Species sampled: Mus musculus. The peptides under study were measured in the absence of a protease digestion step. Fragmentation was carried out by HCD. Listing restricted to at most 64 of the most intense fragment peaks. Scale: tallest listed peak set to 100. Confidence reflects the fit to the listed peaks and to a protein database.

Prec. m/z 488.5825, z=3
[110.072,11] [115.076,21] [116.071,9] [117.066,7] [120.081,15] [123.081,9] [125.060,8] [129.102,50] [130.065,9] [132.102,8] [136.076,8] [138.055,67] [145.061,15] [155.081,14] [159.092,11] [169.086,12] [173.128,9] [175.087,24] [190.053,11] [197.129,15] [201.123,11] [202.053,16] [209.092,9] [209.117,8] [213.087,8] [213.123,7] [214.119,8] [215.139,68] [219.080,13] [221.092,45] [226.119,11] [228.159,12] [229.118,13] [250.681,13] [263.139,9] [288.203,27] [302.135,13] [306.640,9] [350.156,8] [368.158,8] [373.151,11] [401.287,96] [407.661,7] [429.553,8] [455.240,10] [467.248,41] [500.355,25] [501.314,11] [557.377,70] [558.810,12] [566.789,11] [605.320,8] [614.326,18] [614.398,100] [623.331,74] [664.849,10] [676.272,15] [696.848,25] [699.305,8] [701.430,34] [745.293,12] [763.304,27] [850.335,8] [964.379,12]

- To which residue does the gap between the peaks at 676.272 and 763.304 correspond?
  The residue matching the gap of 87.032 is serine (S), residue mass 87.032.

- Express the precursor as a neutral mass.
  1462.726 Da, obtained as 3 × (m/z − 1.00728).

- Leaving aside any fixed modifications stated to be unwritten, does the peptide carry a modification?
  Yes, it has oxidation on M2.

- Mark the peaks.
  117.066: internal-GS-CO, 132.102: y1, 145.061: internal-GS, 155.081: b2-CH4SO, 214.119: internal-GGV, 219.080: b2, 250.681: y4++, 288.203: y2, 373.151: b7-H2O++, 401.287: y3, 467.248: precursor-CH4SO+++, 500.355: y4, 557.377: y5, 558.810: y11++, 614.326: y12-H2O++, 614.398: y6, 623.331: y12++, 664.849: y13-CH4SO++, 676.272: b6, 696.848: y13++, 699.305: b7-CH4SO, 701.430: y7, 745.293: b7-H2O, 763.304: b7, 850.335: b8, 964.379: b10

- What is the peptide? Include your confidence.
  AM[Oxidation]ERDGSSGGVIRL, near certain, 99%

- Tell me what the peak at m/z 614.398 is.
  That peak, m/z 614.398, is y6: the last 6 residues (GGVIRL), charge 1+.

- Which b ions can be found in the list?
  b2, b6, b7, b8 and b10.